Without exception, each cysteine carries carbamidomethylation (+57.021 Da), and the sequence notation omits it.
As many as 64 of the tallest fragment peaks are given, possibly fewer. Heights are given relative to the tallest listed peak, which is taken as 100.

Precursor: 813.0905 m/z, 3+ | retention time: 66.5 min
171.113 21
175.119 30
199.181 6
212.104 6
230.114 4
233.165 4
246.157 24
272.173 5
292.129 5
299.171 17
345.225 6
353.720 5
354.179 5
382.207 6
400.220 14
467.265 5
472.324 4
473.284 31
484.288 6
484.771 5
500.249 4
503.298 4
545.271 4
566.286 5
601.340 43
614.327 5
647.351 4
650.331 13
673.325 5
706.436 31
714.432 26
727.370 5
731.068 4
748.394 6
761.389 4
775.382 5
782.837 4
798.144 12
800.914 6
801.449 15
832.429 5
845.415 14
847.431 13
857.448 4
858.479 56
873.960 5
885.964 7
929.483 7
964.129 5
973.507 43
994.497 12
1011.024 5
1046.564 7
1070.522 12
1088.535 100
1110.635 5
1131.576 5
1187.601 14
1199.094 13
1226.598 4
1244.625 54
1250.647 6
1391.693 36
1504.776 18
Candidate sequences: {"GLQTYQK(gg)LFGVDDGSLQQVAR": "99%"}
PTMs: a diglycine remnant of ubiquitin on K7
Calculated monoisotopic mass: 2436.2397 Da
Share of listed intensity explained: 71%
Protein: Immunity-related GTPase family M protein 3 (Igtp, Q9DCE9)
Residues: 314-334
Organism: Mus musculus
Measured neutral mass: 2436.250 Da
Residues the ladder does not order: G1-L2, Y5-Q6, G14-S15
Assignments:
171.113 21 b2
175.119 30 y1
199.181 6 ?
212.104 6 internal QT-H2O
230.114 4 internal QT
233.165 4 ?
246.157 24 y2
272.173 5 ?
292.129 5 internal YQ
299.171 17 b3
345.225 6 y3
353.720 5 ?
354.179 5 ?
382.207 6 b4-H2O
400.220 14 b4
467.265 5 ?
472.324 4 ?
473.284 31 y4
484.288 6 internal QK(gg)L
484.771 5 ?
500.249 4 ?
503.298 4 internal K(gg)LF
545.271 4 b5-H2O
566.286 5 ?
601.340 43 y5
614.327 5 ?
647.351 4 internal YQK(gg)L
650.331 13 ?
673.325 5 b6-H2O
706.436 31 ?
714.432 26 y6
727.370 5 ?
731.068 4 ?
748.394 6 ?
761.389 4 ?
775.382 5 ?
782.837 4 ?
798.144 12 ?
800.914 6 ?
801.449 15 ?
832.429 5 ?
845.415 14 ?
847.431 13 ?
857.448 4 ?
858.479 56 y8
873.960 5 y15^2
885.964 7 ?
929.483 7 y16-NH3^2
964.129 5 ?
973.507 43 y9
994.497 12 ?
1011.024 5 ?
1046.564 7 b8
1070.522 12 y10-H2O
1088.535 100 y10
1110.635 5 ?
1131.576 5 ?
1187.601 14 y11
1199.094 13 ?
1226.598 4 ?
1244.625 54 y12
1250.647 6 b10
1391.693 36 y13
1504.776 18 y14

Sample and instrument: Sampled organism(s): Mus musculus. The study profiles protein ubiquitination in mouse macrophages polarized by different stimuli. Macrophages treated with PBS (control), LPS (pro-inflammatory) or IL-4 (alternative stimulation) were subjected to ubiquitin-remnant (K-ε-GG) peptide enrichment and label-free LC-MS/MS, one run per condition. Experimental condition: material: macrophages; treatment: lipopolysaccharide; extract: K-ε-GG ubiquitin remnant peptide enrichment. Proteins were subjected to digestion with trypsin. The mass spectrometer used was Q Exactive, with HCD as the fragmentation method.